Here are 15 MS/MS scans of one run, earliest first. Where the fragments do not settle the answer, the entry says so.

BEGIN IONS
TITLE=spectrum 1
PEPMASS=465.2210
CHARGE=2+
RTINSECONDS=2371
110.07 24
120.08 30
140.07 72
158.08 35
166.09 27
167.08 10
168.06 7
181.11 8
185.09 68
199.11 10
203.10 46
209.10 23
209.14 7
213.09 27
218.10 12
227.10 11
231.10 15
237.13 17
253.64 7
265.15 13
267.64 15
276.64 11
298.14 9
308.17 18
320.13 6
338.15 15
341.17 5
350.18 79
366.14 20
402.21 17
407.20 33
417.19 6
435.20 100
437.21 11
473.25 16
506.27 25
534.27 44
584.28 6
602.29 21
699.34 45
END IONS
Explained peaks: 110.07 = H immonium, 120.08 = F immonium, 166.09 = y1, 203.10 = a2, 213.09 = b2-H2O, 231.10 = b2, 265.15 = y2, 298.14 = PEA internal, 308.17 = AHV internal, 320.13 = EAH-H2O internal, 338.15 = EAH internal, 341.17 = y6-H2O^2+, 350.18 = y6^2+, 402.21 = y3, 435.20 = PEAH internal, 437.21 = EAHV internal, 473.25 = y4, 534.27 = PEAHV internal, 584.28 = y5-H2O, 602.29 = y5, 699.34 = y6
Ranked matches:
1. ETPEAHVF - confident
Theoretical neutral mass: 928.4290 Da
Termini: one end was not made by the enzyme

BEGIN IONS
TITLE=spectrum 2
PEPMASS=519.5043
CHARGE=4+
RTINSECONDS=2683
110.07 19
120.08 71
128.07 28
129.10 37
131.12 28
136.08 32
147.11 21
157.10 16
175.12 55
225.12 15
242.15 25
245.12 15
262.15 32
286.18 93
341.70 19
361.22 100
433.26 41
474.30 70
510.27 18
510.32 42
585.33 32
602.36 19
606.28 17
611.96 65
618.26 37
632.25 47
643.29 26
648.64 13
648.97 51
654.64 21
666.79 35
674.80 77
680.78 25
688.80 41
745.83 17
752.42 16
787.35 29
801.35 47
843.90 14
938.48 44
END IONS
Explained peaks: 110.07 = H immonium, 120.08 = F immonium, 175.12 = y1, 225.12 = b2-NH3, 242.15 = b2, 245.12 = y2-NH3, 262.15 = y2, 341.70 = y6-NH3^2+, 361.22 = y3, 474.30 = y4, 585.33 = y5-NH3, 602.36 = y5, 611.96 = y15^3+, 632.25 = b10^2+, 654.64 = y16^3+, 688.80 = b11^2+, 801.35 = b13^2+, 843.90 = y14^2+
Ranked matches:
1. IQFEQEQHQGLPQIVSR with a calcium ion in place of two protons (+37.947 Da); the site is not settled - probable

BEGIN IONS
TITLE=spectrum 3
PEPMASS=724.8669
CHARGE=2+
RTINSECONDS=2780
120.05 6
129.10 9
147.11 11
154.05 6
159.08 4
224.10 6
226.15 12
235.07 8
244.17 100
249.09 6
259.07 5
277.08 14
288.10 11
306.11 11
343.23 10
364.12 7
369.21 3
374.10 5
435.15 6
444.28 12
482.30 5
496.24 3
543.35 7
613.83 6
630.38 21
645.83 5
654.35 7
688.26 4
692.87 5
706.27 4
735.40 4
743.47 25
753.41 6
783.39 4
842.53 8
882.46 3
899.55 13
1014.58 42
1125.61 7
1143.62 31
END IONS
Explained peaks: 129.10 = y1-H2O, 147.11 = y1, 159.08 = b2, 226.15 = y2-H2O, 235.07 = SM(+15.99) internal, 244.17 = y2, 249.09 = M(+15.99)E-CO internal, 259.07 = M(+15.99)E-H2O internal, 277.08 = M(+15.99)E internal, 288.10 = b3-H2O, 306.11 = b3, 343.23 = y3, 364.12 = SM(+15.99)E internal, 435.15 = b4, 444.28 = y4, 543.35 = y5, 613.83 = y12-CH4SO^2+, 630.38 = y6, 645.83 = y12^2+, 688.26 = b7-H2O, 692.87 = parent-CH4SO^2+, 706.27 = b7, 743.47 = y7, 842.53 = y8, 899.55 = y9, 1014.58 = y10, 1125.61 = y11-H2O, 1143.62 = y11
Ranked matches:
1. ASM(+15.99)EN(+0.98)GVLSVTVPK - confident
Theoretical neutral mass: 1447.7228 Da

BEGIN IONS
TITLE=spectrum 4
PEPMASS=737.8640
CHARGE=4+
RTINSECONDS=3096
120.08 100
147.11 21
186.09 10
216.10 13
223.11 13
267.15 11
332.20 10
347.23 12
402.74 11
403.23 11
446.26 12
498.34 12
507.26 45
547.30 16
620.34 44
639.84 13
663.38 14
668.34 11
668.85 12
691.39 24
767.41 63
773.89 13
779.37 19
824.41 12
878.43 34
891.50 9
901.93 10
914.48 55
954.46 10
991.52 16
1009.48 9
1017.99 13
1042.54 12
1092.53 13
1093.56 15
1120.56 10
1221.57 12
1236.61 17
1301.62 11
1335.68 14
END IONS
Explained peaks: 120.08 = F immonium, 147.11 = y1, 186.09 = AN internal, 216.10 = NT internal, 347.23 = y3, 402.74 = b8^2+, 446.26 = b9^2+, 507.26 = y4, 547.30 = b11^2+, 620.34 = y5, 639.84 = b13^2+, 668.34 = b14^2+, 668.85 = b14^2+ iso1, 691.39 = b7, 767.41 = y6, 773.89 = b16^2+, 824.41 = b17^2+, 891.50 = b9, 901.93 = b19-NH3^2+, 914.48 = y7, 1009.48 = b21-NH3^2+, 1017.99 = b21^2+, 1042.54 = y8, 1301.62 = y11, 1335.68 = b14
Ranked matches:
1. KHTGPGILSMANAGPNTN(+0.98)GSQFFIC(+57.02)TVK - probable
Theoretical neutral mass: 2947.4320 Da

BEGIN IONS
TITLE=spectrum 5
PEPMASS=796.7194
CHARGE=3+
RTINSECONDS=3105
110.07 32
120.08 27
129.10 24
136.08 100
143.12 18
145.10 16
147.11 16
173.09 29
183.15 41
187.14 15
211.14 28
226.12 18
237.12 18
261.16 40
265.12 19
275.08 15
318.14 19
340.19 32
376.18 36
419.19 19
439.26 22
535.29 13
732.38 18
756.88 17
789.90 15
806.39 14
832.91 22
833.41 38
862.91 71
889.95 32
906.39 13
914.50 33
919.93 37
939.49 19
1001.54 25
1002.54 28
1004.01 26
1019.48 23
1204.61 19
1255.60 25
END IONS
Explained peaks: 110.07 = H immonium, 129.10 = y1-H2O, 136.08 = Y immonium, 145.10 = a2, 147.11 = y1, 173.09 = b2, 237.12 = TY-CO internal, 261.16 = y3, 265.12 = TY internal, 318.14 = b3-H2O, 376.18 = y4, 419.19 = b4-H2O, 756.88 = y14^2+, 789.90 = b15-H2O^2+, 862.91 = y16^2+, 906.39 = y8, 919.93 = y17^2+, 1019.48 = y9, 1255.60 = y11
Ranked matches:
1. ATYTLNPDGTVHVLNETWN(+0.98)GGK - probable
Theoretical neutral mass: 2387.1394 Da

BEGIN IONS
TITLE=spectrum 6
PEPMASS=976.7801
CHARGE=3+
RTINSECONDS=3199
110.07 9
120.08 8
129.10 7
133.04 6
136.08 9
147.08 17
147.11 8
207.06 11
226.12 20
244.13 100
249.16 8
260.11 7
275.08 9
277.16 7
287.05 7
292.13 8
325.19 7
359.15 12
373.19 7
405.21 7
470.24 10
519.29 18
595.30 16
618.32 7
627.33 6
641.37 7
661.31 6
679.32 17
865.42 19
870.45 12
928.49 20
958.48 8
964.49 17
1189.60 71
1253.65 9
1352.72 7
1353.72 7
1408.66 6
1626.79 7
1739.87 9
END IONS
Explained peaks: 120.08 = F immonium, 147.08 = y1, 226.12 = y2-H2O, 244.13 = y2, 292.13 = SGF internal, 359.15 = y3, 405.21 = LSGF internal, 470.24 = b5, 1408.66 = b14
Ranked matches:
1. LAGNNPQGGSQQQQQQQQNMLSGFDPQ - possible

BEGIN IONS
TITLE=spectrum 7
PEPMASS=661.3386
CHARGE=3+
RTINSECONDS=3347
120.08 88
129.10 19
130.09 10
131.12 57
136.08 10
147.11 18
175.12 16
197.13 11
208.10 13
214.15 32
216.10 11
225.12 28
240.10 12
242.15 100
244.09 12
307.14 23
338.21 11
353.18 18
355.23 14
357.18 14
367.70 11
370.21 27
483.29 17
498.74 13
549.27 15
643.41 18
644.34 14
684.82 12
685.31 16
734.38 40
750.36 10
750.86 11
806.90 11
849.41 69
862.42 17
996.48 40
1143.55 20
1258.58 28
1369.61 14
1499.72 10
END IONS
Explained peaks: 120.08 = F immonium, 129.10 = y1-H2O, 130.09 = y1-NH3, 147.11 = y1, 214.15 = a2, 216.10 = QD-CO internal, 225.12 = b2-NH3, 242.15 = b2, 244.09 = QD internal, 307.14 = y2, 353.18 = b3-NH3, 355.23 = QLL internal, 357.18 = LQD internal, 367.70 = y6^2+, 370.21 = b3, 483.29 = b4, 498.74 = y8^2+, 549.27 = y4, 684.82 = y11-H2O^2+, 685.31 = y11-NH3^2+, 734.38 = y6, 750.36 = y12^2+, 750.86 = y12^2+ iso1, 806.90 = y13^2+, 849.41 = y7, 862.42 = y14-NH3^2+, 996.48 = y8, 1143.55 = y9, 1258.58 = y10, 1369.61 = y11-NH3, 1499.72 = y12
Ranked matches:
1. IQQLLQDFFN(+0.98)GKELC(+57.02)K - confident
Theoretical neutral mass: 1980.9979 Da

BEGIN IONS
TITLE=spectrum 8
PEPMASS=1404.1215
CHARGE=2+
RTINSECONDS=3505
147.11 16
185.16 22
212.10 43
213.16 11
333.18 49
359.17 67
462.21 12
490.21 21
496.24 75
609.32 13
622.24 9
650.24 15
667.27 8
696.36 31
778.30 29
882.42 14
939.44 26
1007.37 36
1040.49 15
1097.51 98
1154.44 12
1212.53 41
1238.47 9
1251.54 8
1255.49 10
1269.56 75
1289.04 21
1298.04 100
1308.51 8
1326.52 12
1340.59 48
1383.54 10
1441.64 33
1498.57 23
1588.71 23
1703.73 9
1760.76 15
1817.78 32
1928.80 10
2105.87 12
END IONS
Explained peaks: 147.11 = y1, 185.16 = a2, 212.10 = PN internal, 213.16 = b2, 333.18 = y3, 359.17 = PNF internal, 490.21 = PNFM internal, 496.24 = y4, 609.32 = y5, 650.24 = PNFMC(+57.02) internal, 696.36 = y6, 778.30 = PNFMC(+57.02)Q internal, 882.42 = y8, 939.44 = y9, 1040.49 = y10, 1097.51 = y11, 1212.53 = y12, 1251.54 = y13-H2O, 1269.56 = y13, 1289.04 = y25-H2O^2+, 1298.04 = y25^2+, 1340.59 = y14, 1441.64 = y15, 1588.71 = y16, 1703.73 = y17, 1760.76 = y18, 1817.78 = y19, 1928.80 = y20-NH3, 2105.87 = y21
Ranked matches:
1. VIPNFMC(+57.02)QGGDFTAGN(+0.98)GTGGESIYGEK - confident
Theoretical neutral mass: 2806.2214 Da
Protein: Peptidyl-prolyl cis-trans isomerase (BnaC03g60160D, A0A078DMP0)
Location: 63-89

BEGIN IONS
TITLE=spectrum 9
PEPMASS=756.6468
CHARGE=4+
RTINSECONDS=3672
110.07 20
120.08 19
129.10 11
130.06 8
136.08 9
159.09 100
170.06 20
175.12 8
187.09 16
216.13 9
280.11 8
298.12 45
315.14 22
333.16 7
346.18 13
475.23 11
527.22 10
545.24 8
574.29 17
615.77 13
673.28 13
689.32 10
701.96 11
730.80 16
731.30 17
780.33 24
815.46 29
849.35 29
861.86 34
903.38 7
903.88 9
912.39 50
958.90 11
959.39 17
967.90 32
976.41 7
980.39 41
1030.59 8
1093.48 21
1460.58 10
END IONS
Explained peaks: 110.07 = H immonium, 120.08 = F immonium, 175.12 = y1, 815.46 = y7, 1030.59 = y9
Ranked matches:
1. QDFGSIDILVHSLAN(+0.98)GPEVSKPLLETSR - unlikely

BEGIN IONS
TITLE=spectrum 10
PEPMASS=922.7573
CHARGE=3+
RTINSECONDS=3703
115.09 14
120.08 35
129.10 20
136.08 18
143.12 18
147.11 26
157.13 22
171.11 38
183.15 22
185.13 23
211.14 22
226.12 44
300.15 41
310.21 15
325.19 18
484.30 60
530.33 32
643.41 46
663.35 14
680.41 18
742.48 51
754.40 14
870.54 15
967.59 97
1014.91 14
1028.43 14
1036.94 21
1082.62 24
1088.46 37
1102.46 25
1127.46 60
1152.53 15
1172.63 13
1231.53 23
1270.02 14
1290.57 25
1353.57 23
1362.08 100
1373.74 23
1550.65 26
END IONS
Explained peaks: 120.08 = F immonium, 129.10 = y1-H2O, 136.08 = Y immonium, 143.12 = a2, 147.11 = y1, 171.11 = b2, 300.15 = b3, 1152.53 = y19^2+, 1550.65 = y12
Ranked matches:
1. VAEYPIVSIEDPFDQDDWEHYAK - possible

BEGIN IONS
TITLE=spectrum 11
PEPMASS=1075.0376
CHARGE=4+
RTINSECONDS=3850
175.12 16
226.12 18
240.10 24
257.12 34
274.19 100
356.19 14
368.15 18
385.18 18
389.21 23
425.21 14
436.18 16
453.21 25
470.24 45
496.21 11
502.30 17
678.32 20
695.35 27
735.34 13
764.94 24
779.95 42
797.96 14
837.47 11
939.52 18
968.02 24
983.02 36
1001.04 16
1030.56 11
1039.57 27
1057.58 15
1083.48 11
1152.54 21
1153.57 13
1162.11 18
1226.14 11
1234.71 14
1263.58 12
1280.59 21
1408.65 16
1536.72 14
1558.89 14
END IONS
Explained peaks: 175.12 = y1, 226.12 = PQ internal, 257.12 = QQ internal, 274.19 = y2, 356.19 = b4, 385.18 = QQQ internal, 389.21 = y3, 453.21 = b5-NH3, 470.24 = b5, 502.30 = y4, 678.32 = b7-NH3, 695.35 = b7, 735.34 = b8-NH3, 797.96 = y13-H2O^2+, 1001.04 = y17-H2O^2+, 1057.58 = y18-H2O^2+, 1152.54 = b12, 1263.58 = b13-NH3, 1280.59 = b13, 1408.65 = b14, 1536.72 = b15
Ranked matches:
1. LAGNNPQGGSQQQQQQQQNMLSGFDPQVLAQALK(+162.05)IDVR - possible

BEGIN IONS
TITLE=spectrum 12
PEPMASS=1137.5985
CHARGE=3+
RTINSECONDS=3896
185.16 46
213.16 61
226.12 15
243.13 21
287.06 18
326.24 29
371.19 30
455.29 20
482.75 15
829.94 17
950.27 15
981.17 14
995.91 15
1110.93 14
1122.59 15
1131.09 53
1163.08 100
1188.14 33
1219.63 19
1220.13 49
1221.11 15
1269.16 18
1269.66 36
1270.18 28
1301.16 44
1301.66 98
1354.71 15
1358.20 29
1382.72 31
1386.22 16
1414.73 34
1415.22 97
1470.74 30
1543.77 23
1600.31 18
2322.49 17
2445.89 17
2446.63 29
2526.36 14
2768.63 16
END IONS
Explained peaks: 243.13 = b4^2+, 1188.14 = y22-CH4SO^2+, 1220.13 = y22^2+, 1269.66 = y23-CH4SO^2+, 1301.66 = y23^2+, 1354.71 = y12, 1358.20 = y24^2+, 1414.73 = y25^2+, 1415.22 = y25^2+ iso1
Ranked matches:
1. C(+57.02)VKPPIIYGDVSRPKPM(+15.99)TVFWSSTAQSLTK as its M+1 isotope - possible

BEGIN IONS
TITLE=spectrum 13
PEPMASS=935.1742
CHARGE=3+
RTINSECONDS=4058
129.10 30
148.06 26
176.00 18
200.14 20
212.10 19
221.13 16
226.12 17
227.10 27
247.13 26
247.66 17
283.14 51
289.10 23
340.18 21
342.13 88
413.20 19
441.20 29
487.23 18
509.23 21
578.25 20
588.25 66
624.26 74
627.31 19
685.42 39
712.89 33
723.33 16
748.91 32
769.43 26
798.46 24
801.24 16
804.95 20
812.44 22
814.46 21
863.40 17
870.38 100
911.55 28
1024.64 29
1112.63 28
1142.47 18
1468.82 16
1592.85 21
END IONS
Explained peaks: 148.06 = y1, 212.10 = PGG internal, 226.12 = GAP internal, 247.13 = y2, 283.14 = PGGA internal, 342.13 = PED internal, 441.20 = PEDV internal, 509.23 = PGGAPE internal, 588.25 = y5, 712.89 = b13^2+, 769.43 = b14^2+, 798.46 = b7, 804.95 = b15^2+, 870.38 = y9, 911.55 = b8, 1024.64 = b9
Ranked matches:
1. VTKLDQILLN(+0.98)GNNIAILVPGGAPEDVE - likely
2. VTKLDQILLNGN(+0.98)NIAILVPGGAPEDVE - unlikely
3. VTKLDQILLNGNN(+0.98)IAILVPGGAPEDVE - unlikely
Protein: U6 snRNA-associated Sm-like protein LSm5 (LSM5, A0ABQ8EE60)
Location: 63-89

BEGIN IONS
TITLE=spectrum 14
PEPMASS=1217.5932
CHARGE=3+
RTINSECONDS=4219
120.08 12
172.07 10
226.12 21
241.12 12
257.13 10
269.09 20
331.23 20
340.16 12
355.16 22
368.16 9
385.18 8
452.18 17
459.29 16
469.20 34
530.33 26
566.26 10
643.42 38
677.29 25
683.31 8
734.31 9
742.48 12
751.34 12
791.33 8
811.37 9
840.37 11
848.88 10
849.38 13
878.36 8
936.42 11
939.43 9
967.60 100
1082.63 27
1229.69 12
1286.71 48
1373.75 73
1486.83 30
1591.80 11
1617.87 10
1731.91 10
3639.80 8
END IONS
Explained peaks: 120.08 = F immonium, 172.07 = NG internal, 226.12 = PQ internal, 257.13 = QQ internal, 331.23 = y3, 340.16 = NPQ internal, 385.18 = QQQ internal, 459.29 = y4, 530.33 = y5, 643.42 = y6, 742.48 = y7, 967.60 = y9, 1082.63 = y10, 1229.69 = y11, 1286.71 = y12
Ranked matches:
1. AGSNPQGGFGGPQQQQPQQNMLNGFDPQVLAQALK - probable
Theoretical neutral mass: 3649.7696 Da
Termini: one end was not made by the enzyme

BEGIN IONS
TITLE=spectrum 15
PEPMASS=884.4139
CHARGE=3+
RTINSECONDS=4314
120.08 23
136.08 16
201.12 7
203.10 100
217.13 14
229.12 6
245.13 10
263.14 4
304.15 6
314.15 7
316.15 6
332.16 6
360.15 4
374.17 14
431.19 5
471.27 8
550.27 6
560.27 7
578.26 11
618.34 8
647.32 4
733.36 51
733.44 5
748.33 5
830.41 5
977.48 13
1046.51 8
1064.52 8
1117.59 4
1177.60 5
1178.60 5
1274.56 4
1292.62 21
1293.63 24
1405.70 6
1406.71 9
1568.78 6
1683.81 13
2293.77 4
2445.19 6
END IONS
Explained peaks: 120.08 = F immonium, 136.08 = Y immonium, 201.12 = SL internal, 203.10 = y2, 217.13 = PF-CO internal, 229.12 = LD internal, 245.13 = PF internal, 304.15 = y3, 314.15 = PFS-H2O internal, 316.15 = SLD internal, 332.16 = PFS internal, 360.15 = FDP internal, 374.17 = PFE internal, 431.19 = PFEG internal, 471.27 = b4, 560.27 = PFSLD internal, 578.26 = PFEGF internal, 618.34 = b5, 733.36 = b6, 830.41 = b7, 977.48 = b8, 1046.51 = b9-H2O, 1064.52 = b9, 1177.60 = b10, 1178.60 = b10 iso1, 1292.62 = b11, 1293.63 = b11 iso1, 1405.70 = b12, 1406.71 = b12 iso1, 1568.78 = b13, 1683.81 = b14
Ranked matches:
1. RTNVFDPFSLDLYDPFEGFSTPS - confident
Theoretical neutral mass: 2650.2227 Da
Protein: (rape) hypothetical protein (DARMORV10_C03P70550.1, A0A816IQ34)
Location: 12-34
Termini: one end was not made by the enzyme

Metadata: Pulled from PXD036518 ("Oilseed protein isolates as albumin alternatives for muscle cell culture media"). Conditions of this sample: organism: Brassica napus; material: rapeseed protein isolate; extract: alkaline extraction, acid precipitation, soluble at pH 7.2, ultrafiltration 3 kDa. The enzyme used for digestion was trypsin. The spectra come from Orbitrap Exploris 480, and fragmentation was by HCD.